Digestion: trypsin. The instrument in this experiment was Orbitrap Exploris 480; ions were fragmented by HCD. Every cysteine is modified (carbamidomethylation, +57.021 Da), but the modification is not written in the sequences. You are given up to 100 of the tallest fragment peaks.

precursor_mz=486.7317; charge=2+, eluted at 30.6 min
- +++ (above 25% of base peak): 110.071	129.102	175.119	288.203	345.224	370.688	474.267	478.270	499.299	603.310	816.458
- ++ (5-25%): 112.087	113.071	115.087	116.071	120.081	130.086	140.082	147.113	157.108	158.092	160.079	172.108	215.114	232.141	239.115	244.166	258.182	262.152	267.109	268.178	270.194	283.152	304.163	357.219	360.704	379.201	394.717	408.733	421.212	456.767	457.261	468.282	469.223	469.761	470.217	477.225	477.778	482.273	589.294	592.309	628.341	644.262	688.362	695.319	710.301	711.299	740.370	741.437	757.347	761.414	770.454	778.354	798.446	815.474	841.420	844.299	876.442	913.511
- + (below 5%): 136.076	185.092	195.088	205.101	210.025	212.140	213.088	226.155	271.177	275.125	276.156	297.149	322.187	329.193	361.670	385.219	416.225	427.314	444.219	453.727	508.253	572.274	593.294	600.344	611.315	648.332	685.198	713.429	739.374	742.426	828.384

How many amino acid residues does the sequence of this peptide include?
Residue count: 8.

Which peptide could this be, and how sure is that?
1. MTHEGEIR [0.99]

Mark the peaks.
474.267	y4
175.119	y1
110.071	immonium H
288.203	y2
370.688	y6^2
603.310	y5
112.087	immonium R-NH3
157.108	y1-H2O
158.092	y1-NH3
740.370	y6
421.212	y7^2
270.194	y2-H2O
841.420	y7
205.101	a2
271.177	y2-NH3

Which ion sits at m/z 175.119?
The signal at m/z 175.119 corresponds to y1, namely the last residue (R), charge 1+.

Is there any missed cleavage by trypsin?
None were missed.

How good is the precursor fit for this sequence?
A theoretical m/z of 486.7320 puts the error at -0.6 ppm.

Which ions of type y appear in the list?
y1, y2, y4, y5, y6 and y7.